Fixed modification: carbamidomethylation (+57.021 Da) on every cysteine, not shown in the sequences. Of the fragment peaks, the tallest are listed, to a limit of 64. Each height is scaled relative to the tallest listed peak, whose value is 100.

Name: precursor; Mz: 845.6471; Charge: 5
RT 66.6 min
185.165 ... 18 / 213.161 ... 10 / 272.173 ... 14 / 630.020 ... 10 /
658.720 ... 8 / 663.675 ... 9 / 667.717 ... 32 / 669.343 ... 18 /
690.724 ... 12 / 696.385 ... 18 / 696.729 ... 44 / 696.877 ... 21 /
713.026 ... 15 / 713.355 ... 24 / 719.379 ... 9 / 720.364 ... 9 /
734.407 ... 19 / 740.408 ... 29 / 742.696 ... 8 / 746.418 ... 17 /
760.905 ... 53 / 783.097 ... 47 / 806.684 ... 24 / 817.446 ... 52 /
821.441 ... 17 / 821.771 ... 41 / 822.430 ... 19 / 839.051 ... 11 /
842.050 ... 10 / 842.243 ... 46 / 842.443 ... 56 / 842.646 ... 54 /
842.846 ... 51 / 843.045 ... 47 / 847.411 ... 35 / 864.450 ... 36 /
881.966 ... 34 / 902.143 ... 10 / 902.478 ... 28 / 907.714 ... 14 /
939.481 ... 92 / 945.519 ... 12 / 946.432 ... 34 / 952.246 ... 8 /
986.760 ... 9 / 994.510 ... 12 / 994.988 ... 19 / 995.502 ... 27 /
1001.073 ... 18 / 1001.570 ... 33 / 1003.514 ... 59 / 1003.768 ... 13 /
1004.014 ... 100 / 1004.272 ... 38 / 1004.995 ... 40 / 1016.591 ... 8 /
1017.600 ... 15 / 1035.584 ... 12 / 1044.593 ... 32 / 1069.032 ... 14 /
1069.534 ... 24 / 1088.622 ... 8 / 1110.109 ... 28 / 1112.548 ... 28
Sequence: VIAHSEYQKSKRISIFLSMQDEIETEEIIKDIFQR [90%]
Mods: none; Calculated monoisotopic mass: 4223.1936 Da; Mass error: +1.3 ppm; Protein match: 5-formyltetrahydrofolate cyclo-ligase (MTHFS, P49914); Organism: Homo sapiens; Precursor neutral mass: 4223.199 Da
Peak labels:
* 185.165 = a2
* 213.161 = b2
* 630.020 = b16+++
* 667.717 = b17+++
* 669.343 = y16+++
* 696.385 = y11++
* 696.729 = b18+++
* 713.026 = y17+++
* 713.355 = y17+++ iso1
* 740.408 = b19+++
* 760.905 = y12++
* 783.097 = b20+++
* 817.446 = y13++
* 821.441 = b21+++
* 821.771 = b21+++ iso1
* 842.050 = precursor-H2O^5
* 842.243 = precursor-NH3^5
* 842.443 = precursor-NH3^5 iso1
* 842.646 = precursor-NH3^5 iso2
* 842.846 = precursor-NH3^5 iso3
* 864.450 = b22+++
* 881.966 = y14++
* 902.143 = b23+++
* 902.478 = b23+++ iso1
* 939.481 = y15++
* 994.510 = y16-H2O++
* 1001.073 = b17++
* 1001.570 = b17++ iso1
* 1003.514 = y16++
* 1004.014 = y16++ iso1
* 1035.584 = b18-H2O++
* 1044.593 = b18++
* 1069.032 = y17++
* 1069.534 = y17++ iso1
* 1110.109 = b19++
* 1112.548 = y18++

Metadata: The origin of the sample is Homo sapiens. Proteolytic enzyme: trypsin. Fragmentation type: HCD.